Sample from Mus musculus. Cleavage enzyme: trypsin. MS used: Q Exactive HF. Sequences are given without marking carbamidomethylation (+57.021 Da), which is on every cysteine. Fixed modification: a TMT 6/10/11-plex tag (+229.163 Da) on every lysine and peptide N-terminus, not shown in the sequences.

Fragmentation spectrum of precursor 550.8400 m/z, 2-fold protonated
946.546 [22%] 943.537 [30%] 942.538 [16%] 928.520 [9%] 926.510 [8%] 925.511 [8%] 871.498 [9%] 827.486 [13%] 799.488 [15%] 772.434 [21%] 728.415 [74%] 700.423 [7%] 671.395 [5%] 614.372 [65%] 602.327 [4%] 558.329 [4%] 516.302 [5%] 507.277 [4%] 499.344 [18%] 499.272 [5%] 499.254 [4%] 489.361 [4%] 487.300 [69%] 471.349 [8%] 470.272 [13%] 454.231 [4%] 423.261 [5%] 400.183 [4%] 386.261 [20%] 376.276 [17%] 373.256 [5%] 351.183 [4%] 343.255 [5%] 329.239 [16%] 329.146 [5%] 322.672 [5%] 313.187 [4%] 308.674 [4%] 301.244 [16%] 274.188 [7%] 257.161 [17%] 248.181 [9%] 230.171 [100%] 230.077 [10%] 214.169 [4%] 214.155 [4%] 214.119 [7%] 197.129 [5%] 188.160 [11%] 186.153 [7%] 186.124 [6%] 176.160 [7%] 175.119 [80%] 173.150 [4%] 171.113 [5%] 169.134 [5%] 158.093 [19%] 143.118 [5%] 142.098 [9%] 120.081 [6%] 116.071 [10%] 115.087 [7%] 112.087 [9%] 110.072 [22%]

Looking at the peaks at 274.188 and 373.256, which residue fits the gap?
A difference of 99.068 is observed; it matches valine (V), residue mass 99.068.

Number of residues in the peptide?
Length: 8 residues.

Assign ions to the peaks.
112.087: immonium R-NH3, 143.118: internal GI-CO, 158.093: y1-NH3, 171.113: internal GI, 175.119: y1, 186.124: internal NV-CO, 214.119: internal NV, 230.077: internal DN, 230.171: cleaved tag, 257.161: y2-NH3, 274.188: y2, 301.244: a1, 313.187: internal NVV, 329.146: internal DNV, 329.239: b1, 373.256: y3, 386.261: b2, 400.183: internal GIDN, 470.272: y4-NH3, 471.349: a3, 487.300: y4, 499.344: b3, 602.327: y5, 614.372: b4, 700.423: a5, 728.415: b5, 772.434: y7, 799.488: a6, 827.486: b6

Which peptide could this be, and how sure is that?
1. VGIDNVVR (0.90)

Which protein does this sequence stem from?
Titin (Ttn, A2ASS6), residues 20432 to 20439.

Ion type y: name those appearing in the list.
y1, y2, y3, y4, y5 and y7.

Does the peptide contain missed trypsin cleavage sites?
Missed cleavages: none.